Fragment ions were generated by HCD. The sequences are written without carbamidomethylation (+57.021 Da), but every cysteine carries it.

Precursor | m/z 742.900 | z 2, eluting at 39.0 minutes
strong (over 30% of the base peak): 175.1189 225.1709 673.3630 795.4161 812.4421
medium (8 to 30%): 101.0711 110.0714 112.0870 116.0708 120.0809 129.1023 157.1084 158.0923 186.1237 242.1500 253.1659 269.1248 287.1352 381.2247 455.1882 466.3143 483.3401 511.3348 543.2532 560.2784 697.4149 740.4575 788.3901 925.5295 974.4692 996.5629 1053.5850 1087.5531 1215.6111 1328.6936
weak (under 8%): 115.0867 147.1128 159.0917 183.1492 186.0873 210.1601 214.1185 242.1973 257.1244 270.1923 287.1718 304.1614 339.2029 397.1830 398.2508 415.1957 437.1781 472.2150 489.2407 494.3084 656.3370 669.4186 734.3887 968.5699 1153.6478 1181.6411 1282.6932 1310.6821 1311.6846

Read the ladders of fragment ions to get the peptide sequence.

The 2+ precursor at m/z 742.900 corresponds to a neutral mass of 1483.785 Da.

y series, C-terminal end first, starting from the mass of water plus a proton (19.018):
y1 175.1189: +156.1011 = R
y2 304.1614: +129.0425 = E
y4 489.2407: +185.0793 = a gap that could be A + N, or G + Q
y5 560.2784: +71.0377 = A
y6 673.3630: +113.0846 = L/I
y7 788.3901: +115.0271 = D
y8 974.4692: +186.0791 = W
y9 1087.5531: +113.0839 = L/I
y10 1215.6111: +128.0580 = Q
y11 1328.6936: +113.0825 = L/I
Step from the last y ion to MH+: 156.10 = R

Starting from a proton (1.007), the b series reads from the N-terminus:
b2 270.1923: +269.1850 = a gap that could be L/I + R
b3 398.2508: +128.0585 = Q
b4 511.3348: +113.0840 = L/I
b5 697.4149: +186.0801 = W
b6 812.4421: +115.0272 = D
b7 925.5295: +113.0874 = L/I
b8 996.5629: +71.0334 = A
b9 1053.5850: +57.0221 = G
b10 1181.6411: +128.0561 = Q
b11 1310.6821: +129.0410 = E
Whole peptide (MH+, less water) minus the last b ion: 156.10 = R

We match the spectrum to RLQLWDIAGQER, calculated mass 1483.790 Da. The mass differences alone cannot distinguish L from I.

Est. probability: 99%
Fragment ions: [(812.44, "b6"), (673.36, "y6"), (175.12, "y1"), (795.42, "b6-NH3"), (974.47, "y8"), (157.11, "y1-H2O"), (253.17, "b2-NH3"), (112.09, "imm R-NH3"), (158.09, "y1-NH3"), (996.56, "b8"), (925.53, "b7"), (788.39, "y7"), (381.22, "b3-NH3"), (287.14, "y2-NH3"), (1053.59, "b9"), (1087.55, "y9"), (1215.61, "y10"), (1328.69, "y11"), (560.28, "y5"), (101.07, "imm Q"), (483.34, "a4"), (242.15, "int LQ"), (511.33, "b4"), (543.25, "y5-NH3"), (697.41, "b5"), (489.24, "y4"), (472.22, "y4-NH3"), (270.19, "b2"), (1282.69, "a11"), (968.57, "a8"), (257.12, "int AGQ"), (494.31, "b4-NH3"), (159.09, "imm W"), (398.25, "b3"), (186.09, "int GQ"), (1311.68, "b11+i"), (415.20, "y3-NH3"), (304.16, "y2"), (656.34, "y6-NH3"), (669.42, "a5"), (734.39, "prec-NH3²⁺"), (1181.64, "b10"), (1153.65, "a10"), (242.20, "a2"), (1310.68, "b11")]